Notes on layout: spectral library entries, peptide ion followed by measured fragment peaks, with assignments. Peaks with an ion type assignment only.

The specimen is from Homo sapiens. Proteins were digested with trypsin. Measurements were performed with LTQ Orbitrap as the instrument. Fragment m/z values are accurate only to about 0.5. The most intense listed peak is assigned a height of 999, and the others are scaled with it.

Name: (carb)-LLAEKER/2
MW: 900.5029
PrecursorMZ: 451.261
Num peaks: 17
128.97 20 a1
157.01 86 b1
175.12 128 y1
270.05 85 b2
304.15 107 y2
316.75 268 y5²⁺
341.13 37 b3
373.40 465 y6²⁺
415.31 20 y3-NH3
543.39 74 y4-H2O
561.38 407 y4
562.42 90 y4 isotope
615.30 32 y5-NH3
632.38 999 y5
633.39 295 y5 isotope
745.48 143 y6
746.56 53 y6 isotope
Est. probability: 85%

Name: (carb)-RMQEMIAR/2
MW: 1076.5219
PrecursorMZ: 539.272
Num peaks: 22
175.17 464 y1
229.13 160 y2-NH3
246.21 155 y2
359.38 163 y3
442.25 88 b3-NH3
490.32 999 y4
491.38 247 y4 isotope
571.24 551 b4-NH3
572.34 83 b4-NH3 isotope
588.41 263 b4
619.29 421 y5
702.33 373 b5-NH3
719.34 123 b5
747.43 221 y6
815.39 483 b6-NH3
816.50 155 b6-NH3 isotope
832.42 215 b6
878.53 286 y7
879.52 137 y7 isotope
886.41 642 b7-NH3
887.52 251 b7-NH3 isotope
903.49 144 b7
Est. probability: 90%

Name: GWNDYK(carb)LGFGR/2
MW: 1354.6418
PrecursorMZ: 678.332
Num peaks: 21
232.18 159 y2
244.20 87 b2
379.31 222 y3
436.27 999 y4
473.33 88 b4
549.36 849 y5
556.91 140 y9²⁺
591.44 83 b10²⁺
703.48 96 y6-NH3
720.46 385 y6
789.52 80 b6-H2O
790.43 170 b6-NH3
807.39 164 b6
883.57 268 y7
903.38 237 b7-NH3
920.42 153 b7
960.39 82 b8-NH3
977.46 94 b8
998.54 226 y8
1112.54 214 y9
1124.43 172 b9
Est. probability: 90%